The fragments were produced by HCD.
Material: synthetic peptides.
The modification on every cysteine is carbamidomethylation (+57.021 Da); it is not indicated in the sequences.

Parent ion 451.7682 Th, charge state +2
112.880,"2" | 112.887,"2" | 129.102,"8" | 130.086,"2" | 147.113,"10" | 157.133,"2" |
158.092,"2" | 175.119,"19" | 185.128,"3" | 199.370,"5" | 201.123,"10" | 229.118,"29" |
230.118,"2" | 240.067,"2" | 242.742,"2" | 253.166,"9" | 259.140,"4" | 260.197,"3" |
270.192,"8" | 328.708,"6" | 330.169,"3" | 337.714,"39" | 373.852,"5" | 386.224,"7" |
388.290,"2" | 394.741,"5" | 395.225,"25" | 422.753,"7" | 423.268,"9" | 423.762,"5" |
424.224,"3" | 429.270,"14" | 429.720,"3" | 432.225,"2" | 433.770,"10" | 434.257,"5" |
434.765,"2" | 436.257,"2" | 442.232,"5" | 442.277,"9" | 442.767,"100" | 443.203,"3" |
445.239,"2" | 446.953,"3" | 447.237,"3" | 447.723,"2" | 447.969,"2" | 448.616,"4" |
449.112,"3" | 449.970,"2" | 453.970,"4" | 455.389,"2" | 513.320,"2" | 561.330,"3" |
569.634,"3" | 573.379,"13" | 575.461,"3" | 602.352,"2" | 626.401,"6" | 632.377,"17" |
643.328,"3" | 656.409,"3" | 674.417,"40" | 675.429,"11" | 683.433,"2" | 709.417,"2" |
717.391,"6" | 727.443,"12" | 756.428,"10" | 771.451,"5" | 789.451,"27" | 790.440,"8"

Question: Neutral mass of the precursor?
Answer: A neutral mass of 901.522 Da follows from (m/z − 1.00728) × 2.

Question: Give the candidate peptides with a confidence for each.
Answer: IDTGQKIK
Probability correct: 0.98

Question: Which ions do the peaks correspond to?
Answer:
- 442.767: prec-H2O²⁺
- 674.417: y6
- 337.714: y6²⁺
- 229.118: b2
- 789.451: y7
- 395.225: y7²⁺
- 573.379: y5
- 756.428: b7
- 201.123: a2
- 147.113: y1
- 129.102: y1-H2O
- 386.224: y7-H2O²⁺
- 328.708: y6-H2O²⁺
- 771.451: y7-H2O
- 330.169: b3
- 260.197: y2
- 656.409: y6-H2O
- 643.328: b6
- 388.290: y3
- 130.086: y1-NH3
Probable second peptide in the scan: IRATALTR (2+), giving y1 175.119, b2 270.192, b4 442.277, b6 626.401, y6 632.377, b7 727.443